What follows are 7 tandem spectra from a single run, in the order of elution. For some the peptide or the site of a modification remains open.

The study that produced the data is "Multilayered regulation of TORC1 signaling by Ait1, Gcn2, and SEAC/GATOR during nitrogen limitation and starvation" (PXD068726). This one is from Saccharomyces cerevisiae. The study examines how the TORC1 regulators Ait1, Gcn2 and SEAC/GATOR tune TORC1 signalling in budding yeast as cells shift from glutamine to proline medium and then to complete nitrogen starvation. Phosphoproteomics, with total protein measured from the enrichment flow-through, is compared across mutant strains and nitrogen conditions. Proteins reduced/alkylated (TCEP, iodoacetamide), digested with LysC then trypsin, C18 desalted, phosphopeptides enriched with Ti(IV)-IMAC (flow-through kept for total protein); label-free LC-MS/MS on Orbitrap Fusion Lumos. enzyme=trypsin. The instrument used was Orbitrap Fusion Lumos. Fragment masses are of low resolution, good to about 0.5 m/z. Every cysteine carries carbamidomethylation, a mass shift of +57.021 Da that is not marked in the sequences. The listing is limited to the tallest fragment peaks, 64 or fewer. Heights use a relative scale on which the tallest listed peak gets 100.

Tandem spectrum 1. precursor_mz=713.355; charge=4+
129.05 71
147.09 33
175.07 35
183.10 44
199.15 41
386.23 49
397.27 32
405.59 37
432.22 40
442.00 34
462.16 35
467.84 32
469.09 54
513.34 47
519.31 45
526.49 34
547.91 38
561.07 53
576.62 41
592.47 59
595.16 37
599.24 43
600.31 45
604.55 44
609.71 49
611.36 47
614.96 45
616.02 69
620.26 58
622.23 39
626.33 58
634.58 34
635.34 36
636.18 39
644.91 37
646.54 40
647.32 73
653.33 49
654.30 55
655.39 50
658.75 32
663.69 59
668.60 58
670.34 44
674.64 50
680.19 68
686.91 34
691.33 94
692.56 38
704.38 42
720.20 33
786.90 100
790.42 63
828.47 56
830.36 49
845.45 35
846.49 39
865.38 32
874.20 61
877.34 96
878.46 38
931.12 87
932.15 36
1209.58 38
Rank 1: GREEKPIGSVESSTDSSNISVATSGNNK 0.99
Fragment matches:
129.05 71 y1-H2O
147.09 33 y1
175.07 35 ?
183.10 44 ?
199.15 41 ?
386.23 49 ?
397.27 32 ?
405.59 37 ?
432.22 40 y4
442.00 34 ?
462.16 35 ?
467.84 32 ?
469.09 54 ?
513.34 47 ?
519.31 45 y5
526.49 34 ?
547.91 38 ?
561.07 53 ?
576.62 41 ?
592.47 59 ?
595.16 37 ?
599.24 43 ?
600.31 45 b5
604.55 44 ?
609.71 49 ?
611.36 47 ?
614.96 45 ?
616.02 69 ?
620.26 58 y6
622.23 39 ?
626.33 58 ?
634.58 34 ?
635.34 36 b12++
636.18 39 ?
644.91 37 ?
646.54 40 ?
647.32 73 ?
653.33 49 ?
654.30 55 ?
655.39 50 ?
658.75 32 ?
663.69 59 ?
668.60 58 ?
670.34 44 ?
674.64 50 ?
680.19 68 ?
686.91 34 ?
691.33 94 y7
692.56 38 ?
704.38 42 ?
720.20 33 ?
786.90 100 b15++
790.42 63 y8
828.47 56 ?
830.36 49 b16++
845.45 35 ?
846.49 39 ?
865.38 32 ?
874.20 61 b17++
877.34 96 y9
878.46 38 y9 isotope
931.12 87 b18++
932.15 36 ?
1209.58 38 ?

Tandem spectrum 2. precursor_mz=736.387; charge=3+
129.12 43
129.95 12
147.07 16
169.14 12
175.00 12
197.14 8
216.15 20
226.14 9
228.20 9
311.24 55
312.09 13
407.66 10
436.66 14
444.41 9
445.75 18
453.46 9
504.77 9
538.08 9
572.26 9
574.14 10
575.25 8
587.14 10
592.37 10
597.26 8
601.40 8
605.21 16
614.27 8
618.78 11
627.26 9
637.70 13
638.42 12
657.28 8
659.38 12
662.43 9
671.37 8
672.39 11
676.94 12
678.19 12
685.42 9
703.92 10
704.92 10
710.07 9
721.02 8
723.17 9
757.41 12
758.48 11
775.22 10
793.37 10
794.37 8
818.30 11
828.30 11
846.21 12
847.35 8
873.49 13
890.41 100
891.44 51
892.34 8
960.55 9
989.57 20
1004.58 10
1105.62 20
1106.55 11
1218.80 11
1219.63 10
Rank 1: RAT(+79.97)PVSTPVISKPSMTTTPR 0.95
Fragment matches:
129.12 43 a1
129.95 12 ?
147.07 16 ?
169.14 12 ?
175.00 12 y1
197.14 8 ?
216.15 20 ?
226.14 9 ?
228.20 9 b2
311.24 55 b3-H3PO4
312.09 13 ?
407.66 10 ?
436.66 14 ?
444.41 9 ?
445.75 18 b8++ or y8++
453.46 9 ?
504.77 9 ?
538.08 9 ?
572.26 9 ?
574.14 10 ?
575.25 8 ?
587.14 10 ?
592.37 10 ?
597.26 8 ?
601.40 8 ?
605.21 16 b5
614.27 8 ?
618.78 11 ?
627.26 9 ?
637.70 13 ?
638.42 12 ?
657.28 8 ?
659.38 12 y12++ or b12++
662.43 9 ?
671.37 8 ?
672.39 11 ?
676.94 12 ?
678.19 12 ?
685.42 9 ?
703.92 10 precursor-H3PO4+++
704.92 10 ?
710.07 9 ?
721.02 8 ?
723.17 9 ?
757.41 12 ?
758.48 11 ?
775.22 10 ?
793.37 10 y7 or b7
794.37 8 ?
818.30 11 ?
828.30 11 ?
846.21 12 ?
847.35 8 ?
873.49 13 y8-NH3 or b8-NH3
890.41 100 y8 or b8
891.44 51 ?
892.34 8 ?
960.55 9 ?
989.57 20 b9
1004.58 10 b10-H3PO4
1105.62 20 y10
1106.55 11 y10 isotope
1218.80 11 y11
1219.63 10 y11 isotope

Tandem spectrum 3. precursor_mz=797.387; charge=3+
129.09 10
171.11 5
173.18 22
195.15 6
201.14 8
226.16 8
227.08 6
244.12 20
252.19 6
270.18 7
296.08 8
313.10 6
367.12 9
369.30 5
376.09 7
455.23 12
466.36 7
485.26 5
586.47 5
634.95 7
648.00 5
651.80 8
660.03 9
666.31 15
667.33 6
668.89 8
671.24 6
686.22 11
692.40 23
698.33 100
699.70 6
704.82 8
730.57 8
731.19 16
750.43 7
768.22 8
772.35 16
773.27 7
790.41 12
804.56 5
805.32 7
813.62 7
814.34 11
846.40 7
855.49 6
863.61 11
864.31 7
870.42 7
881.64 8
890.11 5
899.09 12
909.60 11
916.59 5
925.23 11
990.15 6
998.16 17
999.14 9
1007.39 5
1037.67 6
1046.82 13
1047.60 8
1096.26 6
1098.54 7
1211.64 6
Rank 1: TVPPTAVNSTLNSTHGTETAS(+79.97)PK 0.80; else TVPPTAVNSTLNSTHGTET(+79.97)ASPK 0.10; else TVPPTAVNSTLNSTHGT(+79.97)ETASPK 0.10
The site of the modification is ambiguous.
Fragment matches (first sequence):
129.09 10 y1-H2O
171.11 5 ?
173.18 22 a2
195.15 6 ?
201.14 8 b2
226.16 8 y2-H2O
227.08 6 ?
244.12 20 y2
252.19 6 ?
270.18 7 a3
296.08 8 ?
313.10 6 y3-H3PO4
367.12 9 ?
369.30 5 ?
376.09 7 ?
455.23 12 y9-H3PO4++
466.36 7 ?
485.26 5 y5-H3PO4
586.47 5 ?
634.95 7 ?
648.00 5 ?
651.80 8 ?
660.03 9 ?
666.31 15 b7
667.33 6 b7 isotope
668.89 8 ?
671.24 6 ?
686.22 11 ?
692.40 23 b14++
698.33 100 y20+++ or y21-H3PO4+++
699.70 6 ?
704.82 8 ?
730.57 8 ?
731.19 16 ?
750.43 7 ?
768.22 8 ?
772.35 16 y8-H3PO4
773.27 7 y8-H3PO4 isotope
790.41 12 ?
804.56 5 ?
805.32 7 ?
813.62 7 ?
814.34 11 ?
846.40 7 ?
855.49 6 ?
863.61 11 ?
864.31 7 ?
870.42 7 y8
881.64 8 ?
890.11 5 ?
899.09 12 y18-H3PO4++
909.60 11 y9-H3PO4
916.59 5 ?
925.23 11 ?
990.15 6 ?
998.16 17 y20-H3PO4++ or y19++
999.14 9 ?
1007.39 5 y9
1037.67 6 ?
1046.82 13 y20++ or y21-H3PO4++
1047.60 8 ?
1096.26 6 y22-H3PO4++
1098.54 7 ?
1211.64 6 y12-H3PO4

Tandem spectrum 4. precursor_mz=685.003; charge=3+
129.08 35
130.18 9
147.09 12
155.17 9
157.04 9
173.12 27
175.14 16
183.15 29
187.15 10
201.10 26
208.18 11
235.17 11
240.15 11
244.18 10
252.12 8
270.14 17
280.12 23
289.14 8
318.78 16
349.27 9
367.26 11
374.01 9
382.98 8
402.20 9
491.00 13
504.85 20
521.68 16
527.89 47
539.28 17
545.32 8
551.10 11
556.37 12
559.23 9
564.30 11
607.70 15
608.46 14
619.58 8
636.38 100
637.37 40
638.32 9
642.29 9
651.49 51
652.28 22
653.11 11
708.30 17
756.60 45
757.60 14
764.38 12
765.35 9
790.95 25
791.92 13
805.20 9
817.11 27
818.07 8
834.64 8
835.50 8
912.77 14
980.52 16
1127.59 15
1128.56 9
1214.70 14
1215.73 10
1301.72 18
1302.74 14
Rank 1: LSSSS(+79.97)PLSSFSEKPHLNR 0.90
Fragment matches:
129.08 35 ?
130.18 9 ?
147.09 12 ?
155.17 9 ?
157.04 9 ?
173.12 27 a2
175.14 16 y1
183.15 29 b2-H2O
187.15 10 ?
201.10 26 b2
208.18 11 ?
235.17 11 ?
240.15 11 ?
244.18 10 ?
252.12 8 ?
270.14 17 b3-H2O or y4++
280.12 23 ?
289.14 8 y2
318.78 16 y5++
349.27 9 ?
367.26 11 ?
374.01 9 ?
382.98 8 y6++
402.20 9 y3
491.00 13 y8++
504.85 20 y13+++
521.68 16 ?
527.89 47 ?
539.28 17 y4
545.32 8 ?
551.10 11 ?
556.37 12 ?
559.23 9 ?
564.30 11 y9++
607.70 15 y10++
608.46 14 ?
619.58 8 ?
636.38 100 y5
637.37 40 y5 isotope
638.32 9 ?
642.29 9 ?
651.49 51 y11++
652.28 22 ?
653.11 11 ?
708.30 17 ?
756.60 45 y13++
757.60 14 ?
764.38 12 y6
765.35 9 ?
790.95 25 y14-H3PO4++
791.92 13 ?
805.20 9 ?
817.11 27 ?
818.07 8 ?
834.64 8 ?
835.50 8 ?
912.77 14 ?
980.52 16 y8
1127.59 15 y9
1128.56 9 y9 isotope
1214.70 14 y10
1215.73 10 y10 isotope
1301.72 18 y11
1302.74 14 y11 isotope

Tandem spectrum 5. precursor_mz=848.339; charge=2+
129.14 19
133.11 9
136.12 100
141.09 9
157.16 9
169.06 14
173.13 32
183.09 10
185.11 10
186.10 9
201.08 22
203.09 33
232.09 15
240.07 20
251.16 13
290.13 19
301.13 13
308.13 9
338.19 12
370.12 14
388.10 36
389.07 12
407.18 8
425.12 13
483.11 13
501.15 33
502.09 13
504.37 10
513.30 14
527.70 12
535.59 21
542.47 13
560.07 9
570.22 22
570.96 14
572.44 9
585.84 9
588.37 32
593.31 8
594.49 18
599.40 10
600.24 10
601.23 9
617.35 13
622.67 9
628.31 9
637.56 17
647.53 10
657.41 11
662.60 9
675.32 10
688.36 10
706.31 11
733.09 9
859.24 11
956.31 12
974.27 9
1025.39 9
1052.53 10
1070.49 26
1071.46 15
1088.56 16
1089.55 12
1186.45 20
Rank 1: YSHLSSS(+79.97)DDNYGSLA 0.75; else YSHLSS(+79.97)SDDNYGSLA 0.15
The site of the modification is ambiguous.
Fragment matches (first sequence):
129.14 19 ?
133.11 9 ?
136.12 100 ?
141.09 9 ?
157.16 9 ?
169.06 14 ?
173.13 32 ?
183.09 10 ?
185.11 10 y2-H2O
186.10 9 ?
201.08 22 ?
203.09 33 y2
232.09 15 ?
240.07 20 ?
251.16 13 b2
290.13 19 y3
301.13 13 ?
308.13 9 ?
338.19 12 ?
370.12 14 b3-H2O
388.10 36 b3
389.07 12 b3 isotope
407.18 8 ?
425.12 13 ?
483.11 13 b4-H2O
501.15 33 b4
502.09 13 b4 isotope
504.37 10 ?
513.30 14 ?
527.70 12 ?
535.59 21 ?
542.47 13 ?
560.07 9 ?
570.22 22 b5-H2O
570.96 14 ?
572.44 9 ?
585.84 9 ?
588.37 32 b5
593.31 8 ?
594.49 18 ?
599.40 10 ?
600.24 10 ?
601.23 9 ?
617.35 13 ?
622.67 9 ?
628.31 9 ?
637.56 17 ?
647.53 10 ?
657.41 11 b6-H2O
662.60 9 ?
675.32 10 b6
688.36 10 ?
706.31 11 ?
733.09 9 ?
859.24 11 b8-H3PO4
956.31 12 ?
974.27 9 b9-H3PO4
1025.39 9 ?
1052.53 10 ?
1070.49 26 ?
1071.46 15 ?
1088.56 16 ?
1089.55 12 ?
1186.45 20 b10

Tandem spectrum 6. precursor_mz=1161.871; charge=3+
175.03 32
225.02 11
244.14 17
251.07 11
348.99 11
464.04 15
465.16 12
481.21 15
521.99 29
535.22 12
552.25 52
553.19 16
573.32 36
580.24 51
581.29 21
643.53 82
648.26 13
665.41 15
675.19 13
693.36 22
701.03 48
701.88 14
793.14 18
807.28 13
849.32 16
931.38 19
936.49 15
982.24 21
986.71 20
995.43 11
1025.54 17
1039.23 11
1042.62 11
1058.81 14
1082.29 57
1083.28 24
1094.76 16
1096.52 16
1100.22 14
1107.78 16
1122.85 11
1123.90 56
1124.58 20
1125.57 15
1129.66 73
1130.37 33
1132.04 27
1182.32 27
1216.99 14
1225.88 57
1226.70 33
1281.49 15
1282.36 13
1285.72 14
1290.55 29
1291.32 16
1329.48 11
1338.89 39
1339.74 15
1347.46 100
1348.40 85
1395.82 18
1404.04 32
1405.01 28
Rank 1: VNNDHINESTVSSQYLS(+79.97)DDNELSLRPATER 0.80; else VNNDHINESTVS(+79.97)SQYLSDDNELSLRPATER 0.10; else VNNDHINESTVSS(+79.97)QYLSDDNELSLRPATER 0.10
The site of the modification is ambiguous.
Fragment matches (first sequence):
175.03 32 y1
225.02 11 ?
244.14 17 ?
251.07 11 ?
348.99 11 ?
464.04 15 ?
465.16 12 ?
481.21 15 ?
521.99 29 y9++
535.22 12 ?
552.25 52 ?
553.19 16 ?
573.32 36 y5
580.24 51 b5
581.29 21 b5 isotope
643.53 82 y11++
648.26 13 ?
665.41 15 ?
675.19 13 ?
693.36 22 b6
701.03 48 y12++
701.88 14 ?
793.14 18 y14-H3PO4++
807.28 13 b7
849.32 16 ?
931.38 19 y24+++ or y16-H3PO4++
936.49 15 b8
982.24 21 ?
986.71 20 ?
995.43 11 a9 or y17-H3PO4++
1025.54 17 y9-NH3
1039.23 11 ?
1042.62 11 y9 or b18++
1058.81 14 ?
1082.29 57 y19-H3PO4++
1083.28 24 ?
1094.76 16 ?
1096.52 16 a10 or y29-H3PO4+++
1100.22 14 b19++
1107.78 16 ?
1122.85 11 ?
1123.90 56 ?
1124.58 20 b10
1125.57 15 b10 isotope
1129.66 73 precursor-H3PO4+++
1130.37 33 ?
1132.04 27 ?
1182.32 27 y21-H3PO4++
1216.99 14 ?
1225.88 57 y22-H3PO4++
1226.70 33 ?
1281.49 15 ?
1282.36 13 ?
1285.72 14 y11
1290.55 29 ?
1291.32 16 ?
1329.48 11 ?
1338.89 39 y23++
1339.74 15 ?
1347.46 100 y24-H3PO4++
1348.40 85 ?
1395.82 18 ?
1404.04 32 ?
1405.01 28 ?

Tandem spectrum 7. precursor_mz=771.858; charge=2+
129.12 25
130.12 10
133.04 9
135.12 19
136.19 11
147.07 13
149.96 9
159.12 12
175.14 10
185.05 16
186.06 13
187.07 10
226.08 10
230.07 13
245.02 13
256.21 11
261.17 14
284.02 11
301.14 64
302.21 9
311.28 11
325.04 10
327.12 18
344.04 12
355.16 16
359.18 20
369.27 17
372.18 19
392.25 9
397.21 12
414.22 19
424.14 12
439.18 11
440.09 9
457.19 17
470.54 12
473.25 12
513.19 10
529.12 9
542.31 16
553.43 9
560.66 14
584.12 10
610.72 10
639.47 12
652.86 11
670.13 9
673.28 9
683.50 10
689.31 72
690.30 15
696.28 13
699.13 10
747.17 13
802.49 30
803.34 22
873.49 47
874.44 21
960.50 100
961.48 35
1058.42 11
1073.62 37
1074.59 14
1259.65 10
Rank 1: ANDALSAIFS(+79.97)NPSR 0.85; else ANDALSAIFSNPS(+79.97)R 0.10
The site of the modification is ambiguous.
Fragment matches (first sequence):
129.12 25 ?
130.12 10 ?
133.04 9 ?
135.12 19 ?
136.19 11 ?
147.07 13 ?
149.96 9 ?
159.12 12 ?
175.14 10 y1
185.05 16 ?
186.06 13 ?
187.07 10 ?
226.08 10 ?
230.07 13 ?
245.02 13 ?
256.21 11 ?
261.17 14 ?
284.02 11 b3-NH3
301.14 64 b3
302.21 9 ?
311.28 11 ?
325.04 10 ?
327.12 18 ?
344.04 12 a4
355.16 16 b4-NH3
359.18 20 y3
369.27 17 ?
372.18 19 b4
392.25 9 ?
397.21 12 ?
414.22 19 ?
424.14 12 ?
439.18 11 ?
440.09 9 ?
457.19 17 a5
470.54 12 ?
473.25 12 y4
513.19 10 ?
529.12 9 ?
542.31 16 y5-H3PO4
553.43 9 ?
560.66 14 ?
584.12 10 ?
610.72 10 ?
639.47 12 ?
652.86 11 ?
670.13 9 ?
673.28 9 ?
683.50 10 ?
689.31 72 y6-H3PO4
690.30 15 y6-H3PO4 isotope
696.28 13 ?
699.13 10 ?
747.17 13 ?
802.49 30 y7-H3PO4
803.34 22 ?
873.49 47 y8-H3PO4
874.44 21 y8-H3PO4 isotope
960.50 100 y9-H3PO4
961.48 35 y9-H3PO4 isotope
1058.42 11 y9
1073.62 37 y10-H3PO4
1074.59 14 y10-H3PO4 isotope
1259.65 10 y12-H3PO4